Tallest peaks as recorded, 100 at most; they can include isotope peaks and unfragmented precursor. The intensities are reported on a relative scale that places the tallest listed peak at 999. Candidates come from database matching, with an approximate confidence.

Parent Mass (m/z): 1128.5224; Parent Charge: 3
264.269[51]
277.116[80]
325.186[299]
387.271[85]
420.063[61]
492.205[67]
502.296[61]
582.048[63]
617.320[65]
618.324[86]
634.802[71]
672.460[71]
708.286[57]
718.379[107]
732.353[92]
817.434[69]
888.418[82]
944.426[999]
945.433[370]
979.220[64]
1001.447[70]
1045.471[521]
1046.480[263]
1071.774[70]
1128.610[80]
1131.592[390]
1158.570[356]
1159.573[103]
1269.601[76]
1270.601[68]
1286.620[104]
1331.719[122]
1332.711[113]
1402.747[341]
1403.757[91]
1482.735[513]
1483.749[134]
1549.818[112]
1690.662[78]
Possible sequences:
- ISGEFGLDNFDSQFTNEPVQLTPDDDDIVR, fairly confident, 90%
Precursor mass error: -0.7 ppm
Bond coverage: 9 of 29
Source protein: Protein kinase C iota type (Prkci, Q62074)
Location: 542-571
Protein's organism: Mus musculus
Precursor neutral mass: 3382.545 Da
Residues the ladder does not order: I1-E17, P18-V19, P23-D24, I28-R30
Annotation: 277.116 is int EF; 325.186 is int PVQ; 387.271 is y3; 492.205 is int FTNE; 502.296 is y4; 617.320 is y5; 634.802 is y11-H2O^2+; 732.353 is y6; 944.426 is y8; 945.433 is y8 M+1; 1045.471 is y9; 1046.480 is y9 M+1; 1158.570 is y10; 1159.573 is y10 M+1; 1269.601 is y11-NH3; 1270.601 is y11-NH3 M+1; 1286.620 is y11; 1482.735 is y13; 1483.749 is y13 M+1

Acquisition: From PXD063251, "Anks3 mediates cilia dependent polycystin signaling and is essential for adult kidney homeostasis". The sample derives from Mus musculus. Sample details: strain: Pkd1 flox/flox; Pax8rtTA; TetOCre; material: primary kidney cell culture; extract: anti-Anks3 immunoprecipitate, 75 kDa gel band. The proteins were cleaved with trypsin. The mass spectrometer used for acquisition was Q Exactive Plus.